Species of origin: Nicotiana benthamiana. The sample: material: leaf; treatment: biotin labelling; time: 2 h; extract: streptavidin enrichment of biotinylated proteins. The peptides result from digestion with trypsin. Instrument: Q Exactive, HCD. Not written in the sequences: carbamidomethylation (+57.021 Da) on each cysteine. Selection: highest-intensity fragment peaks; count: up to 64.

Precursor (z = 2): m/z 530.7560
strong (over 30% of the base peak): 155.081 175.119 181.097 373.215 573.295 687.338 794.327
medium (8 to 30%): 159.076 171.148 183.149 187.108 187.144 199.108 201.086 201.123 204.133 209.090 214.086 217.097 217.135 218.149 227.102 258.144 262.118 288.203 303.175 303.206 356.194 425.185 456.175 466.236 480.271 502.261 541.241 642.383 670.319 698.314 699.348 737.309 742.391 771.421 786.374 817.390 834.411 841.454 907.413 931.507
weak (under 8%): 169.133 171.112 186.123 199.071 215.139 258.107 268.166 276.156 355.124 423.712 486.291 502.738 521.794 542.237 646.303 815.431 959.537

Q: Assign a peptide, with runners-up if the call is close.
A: EPFNAEPTR [almost certain]

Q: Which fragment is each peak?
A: 175.119 -> y1, 199.108 -> a2, 209.090 -> b2-H2O, 227.102 -> b2, 356.194 -> y3-NH3, 373.215 -> y3, 466.236 -> y8++, 502.261 -> y4, 541.241 -> b5-H2O, 573.295 -> y5, 670.319 -> y6-NH3, 687.338 -> y6, 817.390 -> y7-NH3, 834.411 -> y7

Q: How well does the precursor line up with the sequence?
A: The theoretical value, m/z 530.7565, yields a relative error of -1.0 ppm.

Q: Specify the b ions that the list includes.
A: b2.